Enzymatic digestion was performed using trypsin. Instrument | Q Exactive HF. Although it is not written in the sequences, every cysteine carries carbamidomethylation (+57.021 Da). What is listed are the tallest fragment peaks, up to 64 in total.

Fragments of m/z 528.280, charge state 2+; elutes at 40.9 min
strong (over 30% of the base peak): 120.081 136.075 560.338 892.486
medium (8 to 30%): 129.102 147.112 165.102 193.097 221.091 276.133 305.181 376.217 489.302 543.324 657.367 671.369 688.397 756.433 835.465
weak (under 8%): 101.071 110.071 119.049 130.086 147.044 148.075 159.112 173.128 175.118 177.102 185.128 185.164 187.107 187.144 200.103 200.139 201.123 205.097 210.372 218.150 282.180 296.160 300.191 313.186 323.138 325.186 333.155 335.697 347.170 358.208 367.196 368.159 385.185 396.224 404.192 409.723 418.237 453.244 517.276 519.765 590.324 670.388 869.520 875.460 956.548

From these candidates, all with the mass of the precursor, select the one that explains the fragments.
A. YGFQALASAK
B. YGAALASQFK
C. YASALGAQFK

Best fit: A
For the b and y ions, the match counts are 12 for A, 5 for B and 2 for C.

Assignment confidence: 0.99
Peaks accounted for:
mz,ion
101.071,Q immonium
120.081,F immonium
129.102,y1-H2O
130.086,y1-NH3
136.075,Y immonium
147.112,y1
177.102,internal-GF-CO
185.128,internal-AL
193.097,a2
200.103,internal-QA
200.139,y2-H2O
201.123,y2-NH3
205.097,internal-GF
218.150,y2
221.091,b2
276.133,internal-FQ
305.181,y3
313.186,internal-QAL
333.155,internal-GFQ
335.697,y7-H2O++
347.170,internal-FQA
358.208,y4-H2O
368.159,b3
376.217,y4
404.192,internal-GFQA
409.723,y8-NH3++
418.237,y8++
489.302,y5
519.765,parent-NH3++
560.338,y6
670.388,y7-H2O
671.369,y7-NH3
688.397,y7
835.465,y8
875.460,y9-NH3
892.486,y9